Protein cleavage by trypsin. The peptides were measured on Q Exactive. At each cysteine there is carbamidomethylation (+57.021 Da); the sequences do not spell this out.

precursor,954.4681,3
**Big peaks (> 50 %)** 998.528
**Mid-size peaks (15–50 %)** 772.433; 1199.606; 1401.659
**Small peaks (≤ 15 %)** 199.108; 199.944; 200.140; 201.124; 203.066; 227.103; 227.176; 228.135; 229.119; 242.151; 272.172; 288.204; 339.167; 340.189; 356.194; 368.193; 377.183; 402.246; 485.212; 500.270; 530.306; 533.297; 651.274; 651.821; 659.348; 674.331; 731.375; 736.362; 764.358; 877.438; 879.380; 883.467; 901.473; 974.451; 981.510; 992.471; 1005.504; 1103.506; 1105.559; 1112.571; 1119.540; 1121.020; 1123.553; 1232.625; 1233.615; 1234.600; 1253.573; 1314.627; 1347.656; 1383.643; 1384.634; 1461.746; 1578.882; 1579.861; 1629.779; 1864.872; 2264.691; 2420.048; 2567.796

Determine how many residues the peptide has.
A total of 25 residues.

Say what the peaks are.
288.204 → y2
402.246 → y3
530.306 → y4
659.348 → y5
772.433 → y6
901.473 → y7
998.528 → y8
1112.571 → y9
1199.606 → y10
1314.627 → y11
1401.659 → y12
229.119 → b2
764.358 → b7
879.380 → b8
992.471 → b9
1105.559 → b10
1233.615 → b11
1347.656 → b12
674.331 → b12 2+
883.467 → y7-H2O
981.510 → y8-NH3
1383.643 → y12-H2O
1384.634 → y12-NH3
974.451 → b9-H2O
201.124 → a2
736.362 → a7
199.108 → internal PE-CO
200.140 → internal NL-CO
203.066 → internal SD
227.103 → internal PE
227.176 → internal IL
228.135 → internal NL
242.151 → internal LQ
340.189 → internal PEL
356.194 → internal LQN
651.274 → internal PATEHD

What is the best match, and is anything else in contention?
1) IDPATEHDILQNLSDSNPELEQNIR, probability 99%

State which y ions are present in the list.
y2, y3, y4, y5, y6, y7, y8, y9, y10, y11 and y12.

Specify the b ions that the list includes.
b2, b7, b8, b9, b10, b11 and b12.